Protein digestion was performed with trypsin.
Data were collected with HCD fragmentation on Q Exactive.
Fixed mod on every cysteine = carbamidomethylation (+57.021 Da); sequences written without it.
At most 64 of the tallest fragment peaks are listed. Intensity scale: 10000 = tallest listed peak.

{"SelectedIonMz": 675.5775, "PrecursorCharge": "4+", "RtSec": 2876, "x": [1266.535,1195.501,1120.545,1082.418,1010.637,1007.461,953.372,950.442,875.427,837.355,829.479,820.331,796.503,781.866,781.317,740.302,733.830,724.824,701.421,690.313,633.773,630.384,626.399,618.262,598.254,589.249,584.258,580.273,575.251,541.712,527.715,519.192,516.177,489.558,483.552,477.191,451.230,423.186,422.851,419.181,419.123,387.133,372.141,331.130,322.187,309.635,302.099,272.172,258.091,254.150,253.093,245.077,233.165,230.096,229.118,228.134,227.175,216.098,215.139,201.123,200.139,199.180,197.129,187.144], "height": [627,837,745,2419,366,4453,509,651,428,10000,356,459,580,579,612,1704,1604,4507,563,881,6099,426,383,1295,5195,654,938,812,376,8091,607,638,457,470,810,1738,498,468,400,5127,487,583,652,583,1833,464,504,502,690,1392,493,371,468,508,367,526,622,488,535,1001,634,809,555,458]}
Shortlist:
* HDHEVYGDEIALSLLGLPCEEFR, probability 0.99
Modifications: only the fixed ones; Calculated monoisotopic mass: 2698.2697 Da; Precursor error: +4.1 ppm; Bond coverage: 17 of 22; Precursor neutral mass: 2698.281 Da; Stretches of unproven order: H1-D2, H3-E4, Y6-D8, F22-R23
Marked peaks: {"322.187": "y2", "451.230": "y3", "580.273": "y4", "740.302": "y5", "837.355": "y6", "419.181": "y6++", "950.442": "y7", "1007.461": "y8", "1120.545": "y9", "253.093": "b2", "519.192": "b4", "618.262": "b5", "309.635": "b5++", "953.372": "b8", "477.191": "b8++", "1082.418": "b9", "541.712": "b9++", "1195.501": "b10", "598.254": "b10++", "1266.535": "b11", "633.773": "b11++", "422.851": "b11+++", "690.313": "b12++", "733.830": "b13++", "489.558": "b13+++", "875.427": "b16++", "372.141": "b3-H2O", "820.331": "b7-H2O", "589.249": "b10-H2O++", "724.824": "b13-H2O++", "199.180": "int(LL-CO)", "201.123": "int(LS)", "227.175": "int(LL)", "229.118": "int(EV)", "230.096": "int(PC-CO)", "245.077": "int(DE)", "258.091": "int(PC)", "302.099": "int(GDE)", "387.133": "int(PCE)", "419.123": "int(CEE)", "516.177": "int(PCEE)", "423.186": "b11+++ isotope"}